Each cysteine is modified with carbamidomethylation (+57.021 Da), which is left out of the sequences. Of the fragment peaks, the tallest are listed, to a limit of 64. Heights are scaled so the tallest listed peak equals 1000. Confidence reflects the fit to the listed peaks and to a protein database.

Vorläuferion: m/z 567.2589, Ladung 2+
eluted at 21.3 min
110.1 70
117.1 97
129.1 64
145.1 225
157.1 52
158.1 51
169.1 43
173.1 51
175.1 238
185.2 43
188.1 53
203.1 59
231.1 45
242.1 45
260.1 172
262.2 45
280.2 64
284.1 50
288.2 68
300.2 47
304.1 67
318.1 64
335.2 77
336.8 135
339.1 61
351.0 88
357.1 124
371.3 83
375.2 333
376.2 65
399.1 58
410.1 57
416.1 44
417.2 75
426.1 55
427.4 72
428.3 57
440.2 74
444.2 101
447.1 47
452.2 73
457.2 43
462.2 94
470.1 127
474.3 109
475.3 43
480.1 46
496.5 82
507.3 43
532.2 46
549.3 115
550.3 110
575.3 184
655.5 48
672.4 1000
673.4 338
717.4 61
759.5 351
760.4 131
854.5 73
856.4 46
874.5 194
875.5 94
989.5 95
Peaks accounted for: y1 175.1 | y2 304.1 | y3 375.2 | y4 474.3 | y5 575.3 | y5++ 288.2 | y6 672.4 | y6++ 336.8 | y7 759.5 | y8 874.5 | y9 989.5 | b2 145.1 | b3 260.1 | b5 462.2 | y1-H2O 157.1 | y4-NH3 457.2 | y6-NH3 655.5 | y7-H2O++ 371.3 | y8-H2O 856.4 | b3-H2O 242.1 | b4-H2O 357.1 | b5-H2O 444.2 | a2 117.1 | y3 13C 376.2 | y4 13C 475.3 | y6 13C 673.4 | y7 13C 760.4 | y8 13C 875.5
Peptide: SGDDSPTVAER
Confidence in the match: confident
Also possible: none
PTMs: none | Elemental formula: C44H72N14O21 | Intensity explained: 67%

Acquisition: Sample source (organism): Trypanosoma brucei. The sample: strain: procyclic form 29-13; material: mitochondrial extract; extract: streptavidin pulldown of biotinylated proteins; genotype: RESC8-TurboID, RESC14 RNAi. Digest: trypsin. MS/MS on Orbitrap Fusion Lumos, fragmentation by HCD. Expect fragment mass errors of up to 0.5 m/z.